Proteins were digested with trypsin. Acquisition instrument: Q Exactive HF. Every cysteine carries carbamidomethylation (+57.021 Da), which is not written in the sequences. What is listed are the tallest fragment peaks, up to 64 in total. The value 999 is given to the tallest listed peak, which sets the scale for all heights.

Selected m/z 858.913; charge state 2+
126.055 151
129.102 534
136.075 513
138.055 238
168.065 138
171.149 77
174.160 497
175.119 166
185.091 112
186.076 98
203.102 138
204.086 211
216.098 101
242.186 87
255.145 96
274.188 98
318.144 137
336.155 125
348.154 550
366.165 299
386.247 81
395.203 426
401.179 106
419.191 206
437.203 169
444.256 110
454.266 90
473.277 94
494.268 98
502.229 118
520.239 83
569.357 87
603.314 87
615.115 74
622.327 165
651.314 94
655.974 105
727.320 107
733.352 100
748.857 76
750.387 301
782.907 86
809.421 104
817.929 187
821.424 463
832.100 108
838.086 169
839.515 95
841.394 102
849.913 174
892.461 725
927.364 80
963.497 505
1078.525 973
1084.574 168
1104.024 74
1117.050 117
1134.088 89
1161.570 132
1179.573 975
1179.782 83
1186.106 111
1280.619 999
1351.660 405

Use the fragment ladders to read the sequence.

For the precursor at m/z 858.913 in charge state 2+, the neutral mass is 1715.811 Da.

Stepping through the y ions from the C-terminus, beginning from water plus a proton (19.018):
y1 175.119: +156.101 = R
y3 395.203: +220.084 = a gap consistent with G + Y
y4 494.268: +99.065 = V
y5 622.327: +128.059 = Q
y6 750.387: +128.060 = Q
y7 821.424: +71.037 = A
y8 892.461: +71.037 = A
y9 963.497: +71.036 = A
y10 1078.525: +115.028 = maybe D
y11 1179.573: +101.048 = T
y12 1280.619: +101.046 = T
y13 1351.660: +71.041 = A
Whole peptide (MH+) minus the last y ion: 365.16 = a gap that this step does not resolve

We read the b series from the N-terminus, starting from a proton (1.007):
b2 203.102: +202.095 = a gap consistent with A + M, or T + T
b3 366.165: +163.063 = Y
b4 437.203: +71.038 = A

The steps fix <202.095>YATT<115.028>AAAQQV<220.084>R, where a mass stands for residues that they leave open.

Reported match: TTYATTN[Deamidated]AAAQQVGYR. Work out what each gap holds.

TT weighs 202.095, for the gap of 202.095.
N[Deamidated] weighs 115.027, for the gap of 115.028.
GY weighs 220.085, for the gap of 220.084.
Peptide mass: 1715.811 Da (calculated).

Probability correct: 99%
Fragment annotation: y1 = 175.12, y3 = 395.20, y4 = 494.27, y5 = 622.33, y6 = 750.39, y7 = 821.42, y8 = 892.46, y9 = 963.50, y10 = 1078.53, y11 = 1179.57, y12 = 1280.62, y13 = 1351.66, b2 = 203.10, b3 = 366.17, b4 = 437.20, y11-H2O = 1161.57, y14-H2O++ = 748.86, b2-H2O = 185.09, b3-H2O = 348.15, b4-H2O = 419.19, b5-H2O = 520.24, precursor-H2O++ = 849.91, internal-TYA-H2O = 318.14, internal-TYA = 336.16, imm(Y) = 136.08